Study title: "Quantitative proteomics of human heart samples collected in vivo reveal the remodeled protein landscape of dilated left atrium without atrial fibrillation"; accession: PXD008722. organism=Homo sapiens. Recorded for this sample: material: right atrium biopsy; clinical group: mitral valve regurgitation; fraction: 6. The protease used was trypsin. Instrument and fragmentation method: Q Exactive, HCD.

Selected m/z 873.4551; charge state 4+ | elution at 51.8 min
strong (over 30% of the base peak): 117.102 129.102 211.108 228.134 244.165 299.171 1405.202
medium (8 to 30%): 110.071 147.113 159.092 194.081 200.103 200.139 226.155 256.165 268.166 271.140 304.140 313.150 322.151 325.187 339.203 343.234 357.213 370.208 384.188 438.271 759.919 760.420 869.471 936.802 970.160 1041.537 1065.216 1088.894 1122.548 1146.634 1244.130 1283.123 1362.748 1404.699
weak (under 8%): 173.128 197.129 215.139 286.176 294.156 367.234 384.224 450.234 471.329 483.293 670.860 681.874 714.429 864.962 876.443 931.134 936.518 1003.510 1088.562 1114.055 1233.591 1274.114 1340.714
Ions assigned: 147.113 (y1), 244.165 (y2), 343.234 (y3), 471.329 (y4), 714.429 (y6), 1146.634 (y10), 1340.714 (y12), 670.860 (y12^2), 1244.130 (y22^2), 1404.699 (y25^2), 936.802 (y25^3), 1003.510 (y27^3), 1088.562 (y30^3), 228.134 (b2), 299.171 (b3), 370.208 (b4), 483.293 (b5), 129.102 (y1-18), 226.155 (y2-18), 211.108 (b2-17), 200.139 (a2), 197.129 (int(VP)), 200.103 (int(QA)), 215.139 (int(LT)), 256.165 (int(AAL)), 268.166 (int(ALT-18)), 271.140 (int(QAA)), 286.176 (int(ALT)), 304.140 (int(PSH-18)), 322.151 (int(PSH)), 357.213 (int(AALT)), 384.224 (int(QAAL)), 110.071 (immonium H), 159.092 (immonium W), 1088.894 (y30^3+i), 1405.202 (y25^2+i)
Call: VQAALTVPSHPYGITLLNC(+57.02)DGHSMTLGWKVPK
Estimated confidence: high, 90%
Runners-up: n/a
Mods: carbamidomethylation on C19
Molecular formula: C157H248N42O44S2
Error: +0.3 ppm
Share of listed intensity explained: 68%
From protein: Myomesin-2 (MYOM2, P54296)
Location: 704-735
Protein's organism: Homo sapiens